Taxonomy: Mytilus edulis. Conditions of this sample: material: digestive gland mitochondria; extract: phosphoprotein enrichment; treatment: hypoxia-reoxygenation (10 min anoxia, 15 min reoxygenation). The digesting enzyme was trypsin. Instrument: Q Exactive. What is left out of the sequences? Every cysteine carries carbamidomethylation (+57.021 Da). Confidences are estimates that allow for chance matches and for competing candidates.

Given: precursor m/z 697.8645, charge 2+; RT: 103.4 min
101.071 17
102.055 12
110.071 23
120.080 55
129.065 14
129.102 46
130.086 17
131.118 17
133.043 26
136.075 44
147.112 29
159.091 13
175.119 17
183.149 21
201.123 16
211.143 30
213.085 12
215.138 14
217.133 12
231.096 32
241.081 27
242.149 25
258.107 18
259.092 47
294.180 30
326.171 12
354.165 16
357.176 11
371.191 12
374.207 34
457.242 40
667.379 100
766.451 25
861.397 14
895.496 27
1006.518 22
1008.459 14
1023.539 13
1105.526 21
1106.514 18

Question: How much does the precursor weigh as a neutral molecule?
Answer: Neutral mass: 1393.714 Da; formula: (m/z − 1.00728) × 2.

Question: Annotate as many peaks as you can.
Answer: 101.071 [Q immonium] | 102.055 [a1] | 120.080 [F immonium] | 129.102 [y1-H2O] | 130.086 [y1-NH3] | 136.075 [Y immonium] | 147.112 [y1] | 183.149 [int(PL-CO)] | 211.143 [int(PL)] | 231.096 [a2] | 241.081 [b2-H2O] | 242.149 [int(LQ)] | 258.107 [int(QE)] | 259.092 [b2] | 294.180 [y2] | 326.171 [int(EVP)] | 354.165 [b3-H2O] | 357.176 [int(QEV)] | 371.191 [int(ELQ)] | 374.207 [int(PLY)] | 457.242 [y3] | 667.379 [y5] | 766.451 [y6] | 895.496 [y7] | 1006.518 [y8-NH3] | 1023.539 [y8]

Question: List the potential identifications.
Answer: EELQEVPLYFK, probability 0.99

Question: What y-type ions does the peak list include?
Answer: y1, y2, y3, y5, y6, y7 and y8.

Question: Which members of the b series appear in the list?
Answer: b2.

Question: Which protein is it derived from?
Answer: tRNA (guanine(26)-N(2))-dimethyltransferase (MEDL_42057, A0A8S3TFV9), residues 441 to 451.

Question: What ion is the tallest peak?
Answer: m/z: 667.379 | Ion: y5 | Description: the last 5 residues (PLYFK), charge 1+